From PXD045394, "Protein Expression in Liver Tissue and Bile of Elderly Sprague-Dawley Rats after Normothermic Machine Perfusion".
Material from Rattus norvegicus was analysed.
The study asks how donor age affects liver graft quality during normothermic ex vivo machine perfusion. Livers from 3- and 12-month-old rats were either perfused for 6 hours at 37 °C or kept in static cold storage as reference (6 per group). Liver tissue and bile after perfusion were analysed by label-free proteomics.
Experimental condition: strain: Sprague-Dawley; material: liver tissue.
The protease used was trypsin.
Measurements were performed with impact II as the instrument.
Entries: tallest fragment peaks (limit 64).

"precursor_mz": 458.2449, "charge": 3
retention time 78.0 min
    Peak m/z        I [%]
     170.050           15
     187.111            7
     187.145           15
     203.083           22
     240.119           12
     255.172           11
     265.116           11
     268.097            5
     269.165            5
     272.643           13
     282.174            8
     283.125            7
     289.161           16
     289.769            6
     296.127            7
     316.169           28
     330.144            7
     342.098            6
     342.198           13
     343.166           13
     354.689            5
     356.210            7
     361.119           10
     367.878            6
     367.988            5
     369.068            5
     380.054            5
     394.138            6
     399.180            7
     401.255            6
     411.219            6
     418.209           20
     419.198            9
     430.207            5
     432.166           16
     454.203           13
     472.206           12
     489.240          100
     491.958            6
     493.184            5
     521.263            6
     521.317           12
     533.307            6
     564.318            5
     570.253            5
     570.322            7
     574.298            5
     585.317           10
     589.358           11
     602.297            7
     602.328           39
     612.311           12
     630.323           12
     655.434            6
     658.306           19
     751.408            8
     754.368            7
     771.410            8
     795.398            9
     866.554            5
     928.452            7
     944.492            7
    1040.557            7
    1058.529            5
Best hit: MALLDNLLAENR 99%
Modifications: none | Theoretical neutral mass: 1371.7180 Da | Error: -3.8 ppm | Share of listed intensity explained: 37% | Bond coverage: 7 of 11 | Protein match: Cytochrome P450 2D1 (Cyp2d1, P10633) | Location: 251-262 | Residues the ladder does not order: M1-A2, D5-L7, N11-R12
Assignments: y2 289.161; y3 418.209; y4 489.240; y5 602.328; y8 944.492; b2 203.083; b3 316.169; b7 771.410; y4-NH3 472.206; y9-NH3 1040.557; b7-NH3 754.368